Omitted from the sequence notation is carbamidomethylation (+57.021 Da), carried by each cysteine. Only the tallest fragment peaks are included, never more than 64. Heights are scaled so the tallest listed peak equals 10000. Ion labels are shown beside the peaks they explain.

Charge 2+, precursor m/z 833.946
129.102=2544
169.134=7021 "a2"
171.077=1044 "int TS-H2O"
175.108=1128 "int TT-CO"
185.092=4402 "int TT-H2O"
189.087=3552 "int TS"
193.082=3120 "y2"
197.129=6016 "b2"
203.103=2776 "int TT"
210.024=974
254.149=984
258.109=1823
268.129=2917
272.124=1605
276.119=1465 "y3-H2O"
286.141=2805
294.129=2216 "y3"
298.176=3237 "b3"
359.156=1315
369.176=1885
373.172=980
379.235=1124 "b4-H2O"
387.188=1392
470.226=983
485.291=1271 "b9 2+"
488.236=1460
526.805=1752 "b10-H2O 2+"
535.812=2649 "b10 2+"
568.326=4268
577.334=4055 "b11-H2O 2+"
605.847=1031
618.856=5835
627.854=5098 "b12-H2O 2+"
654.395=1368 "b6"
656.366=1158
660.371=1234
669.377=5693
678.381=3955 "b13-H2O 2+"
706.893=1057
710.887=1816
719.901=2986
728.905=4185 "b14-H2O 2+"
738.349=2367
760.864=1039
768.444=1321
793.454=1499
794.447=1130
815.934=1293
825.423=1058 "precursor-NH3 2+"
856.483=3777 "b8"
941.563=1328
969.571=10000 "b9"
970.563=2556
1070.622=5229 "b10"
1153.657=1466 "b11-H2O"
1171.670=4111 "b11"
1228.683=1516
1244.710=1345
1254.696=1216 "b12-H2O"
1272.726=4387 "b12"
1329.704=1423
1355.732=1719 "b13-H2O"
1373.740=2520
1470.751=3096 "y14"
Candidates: {"PVTVTRTTITTTTTSS": "99%"}
Modified residues: none; Calculated monoisotopic mass: 1665.8785 Da; Matched intensity: 60%; Protein's organism: Homo sapiens; Measured neutral mass: 1665.877 Da; Termini: one end was not made by the enzyme; Stretches of unproven order: P1-V2, V4-R6

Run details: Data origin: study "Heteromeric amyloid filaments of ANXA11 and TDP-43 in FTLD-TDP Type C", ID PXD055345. Taxonomy: Homo sapiens. Conditions of this sample: material: prefrontal cortex, sarkosyl-insoluble filament extract; clinical group: FTLD-TDP type C; extract: sarkosyl-insoluble, chymotrypsin digest; fraction: 4. The digesting enzyme was chymotrypsin. Measured on Q Exactive Plus (HCD).